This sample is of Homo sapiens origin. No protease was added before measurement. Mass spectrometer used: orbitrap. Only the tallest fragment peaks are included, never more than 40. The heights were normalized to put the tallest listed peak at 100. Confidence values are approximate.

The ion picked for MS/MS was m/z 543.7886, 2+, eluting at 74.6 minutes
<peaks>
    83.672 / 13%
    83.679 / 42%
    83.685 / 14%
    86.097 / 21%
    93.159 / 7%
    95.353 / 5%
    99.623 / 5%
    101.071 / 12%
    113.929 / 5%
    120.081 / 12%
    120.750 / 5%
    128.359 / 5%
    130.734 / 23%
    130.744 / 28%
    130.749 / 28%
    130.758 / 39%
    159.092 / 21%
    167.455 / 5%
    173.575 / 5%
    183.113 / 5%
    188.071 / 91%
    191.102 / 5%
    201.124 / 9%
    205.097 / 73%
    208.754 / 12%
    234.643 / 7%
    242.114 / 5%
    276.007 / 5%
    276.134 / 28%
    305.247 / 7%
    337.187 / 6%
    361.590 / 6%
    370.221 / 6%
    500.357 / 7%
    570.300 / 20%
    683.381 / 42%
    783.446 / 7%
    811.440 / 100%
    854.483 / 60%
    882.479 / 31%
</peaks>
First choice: NVREALQAW - firm
PTMs: none
Molecular formula: C48H75N15O14
Matched intensity: 51%
Cleavages seen: 5 of 8
Source protein: Menin (MEN1, O00255)
Organism: Homo sapiens
Neutral mass: 1085.563 Da
Stretches of unproven order: N1-R3, E4-A5
Assignments:
m/z 86.10: immonium L/I
m/z 101.07: immonium Q
m/z 159.09: immonium W
m/z 205.10: y1+
m/z 276.13: y2+
m/z 370.22: b3+
m/z 570.30: b5+
m/z 683.38: b6+
m/z 783.45: a7+
m/z 811.44: b7+
m/z 854.48: a8+
m/z 882.48: b8+